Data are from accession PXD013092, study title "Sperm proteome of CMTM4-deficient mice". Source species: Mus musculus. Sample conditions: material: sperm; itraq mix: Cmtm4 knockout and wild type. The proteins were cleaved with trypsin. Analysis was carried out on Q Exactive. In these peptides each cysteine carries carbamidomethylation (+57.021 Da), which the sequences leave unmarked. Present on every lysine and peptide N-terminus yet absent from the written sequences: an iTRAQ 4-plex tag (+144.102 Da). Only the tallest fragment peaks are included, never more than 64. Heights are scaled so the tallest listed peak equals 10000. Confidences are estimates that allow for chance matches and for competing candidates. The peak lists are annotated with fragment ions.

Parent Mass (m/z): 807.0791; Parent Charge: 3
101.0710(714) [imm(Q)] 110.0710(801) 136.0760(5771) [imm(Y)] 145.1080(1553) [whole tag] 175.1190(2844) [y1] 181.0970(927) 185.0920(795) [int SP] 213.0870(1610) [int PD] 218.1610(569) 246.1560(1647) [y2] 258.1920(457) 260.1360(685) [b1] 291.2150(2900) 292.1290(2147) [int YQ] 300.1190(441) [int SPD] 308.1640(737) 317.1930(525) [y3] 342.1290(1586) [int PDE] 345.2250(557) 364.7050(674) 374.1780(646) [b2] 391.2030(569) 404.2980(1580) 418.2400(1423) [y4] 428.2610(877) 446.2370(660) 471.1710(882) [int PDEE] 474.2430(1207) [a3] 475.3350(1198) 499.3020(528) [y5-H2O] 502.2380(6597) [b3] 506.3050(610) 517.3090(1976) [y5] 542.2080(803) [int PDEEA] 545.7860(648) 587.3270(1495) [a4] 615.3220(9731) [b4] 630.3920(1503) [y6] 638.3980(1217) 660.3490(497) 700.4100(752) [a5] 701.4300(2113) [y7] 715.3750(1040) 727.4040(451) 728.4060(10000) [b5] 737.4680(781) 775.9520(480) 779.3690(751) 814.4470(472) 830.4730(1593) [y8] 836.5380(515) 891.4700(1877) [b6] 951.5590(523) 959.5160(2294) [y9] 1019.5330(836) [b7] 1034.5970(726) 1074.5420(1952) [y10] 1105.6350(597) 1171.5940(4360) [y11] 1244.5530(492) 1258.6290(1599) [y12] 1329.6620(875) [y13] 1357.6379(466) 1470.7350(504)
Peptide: DNQLLYQAASPDEEALVTAAR, 0.99
Formula: C101[13C]3H167N28[15N]O37
Precursor mass error: +0.2 ppm
Intensity explained: 76%
Bonds covered: 20 of 20
Protein: Phospholipid-transporting ATPase IK (Atp8b3, Q6UQ17)
Position in protein: 492-512
Residues whose order the peaks leave open: none